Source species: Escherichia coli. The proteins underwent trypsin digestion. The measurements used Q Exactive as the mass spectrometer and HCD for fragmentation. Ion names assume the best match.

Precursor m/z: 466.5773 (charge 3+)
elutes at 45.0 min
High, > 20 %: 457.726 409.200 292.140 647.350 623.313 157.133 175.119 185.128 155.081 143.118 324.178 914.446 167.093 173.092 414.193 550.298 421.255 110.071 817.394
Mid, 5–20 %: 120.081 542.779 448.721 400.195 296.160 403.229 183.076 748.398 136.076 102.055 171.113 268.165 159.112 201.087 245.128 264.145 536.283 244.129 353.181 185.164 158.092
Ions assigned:
| m/z | ion |
|---|---|
| 175.119 | y1 +R |
| 421.255 | y3 +VF |
| 536.283 | y4 +D |
| 623.313 | y5 +S |
| 817.394 | y6 +H(+57.02) |
| 409.200 | y6²⁺ |
| 914.446 | y7 +P |
| 457.726 | y7²⁺ |
| 542.779 | y9²⁺ +GL |
| 201.087 | b2 +EA |
| 158.092 | y1-NH3 |
| 400.195 | y6-H2O²⁺ |
| 448.721 | y7-H2O²⁺ |
| 183.076 | b2-H2O |
| 296.160 | b3-H2O |
| 353.181 | b4-H2O |
| 102.055 | a1 |
| 173.092 | a2 |
| 143.118 | int LG-CO |
| 157.133 | int AL-CO |
| 171.113 | int LG |
| 185.128 | int AL |
| 264.145 | int PH(+57.02)-CO |
| 268.165 | int GLP |
| 292.140 | int PH(+57.02) |
| 110.071 | immonium H |
| 120.081 | immonium F |
Candidate peptides: {"EALGLPH(+57.02)SDVFR": "90%"}
Modifications: carbamidomethylation on H7
Elemental formula: C62H96N18O19
Intensity explained: 74%
Organism: Escherichia coli
Order not fixed by the main ion series: E1-A2, G4-L5, V10-F11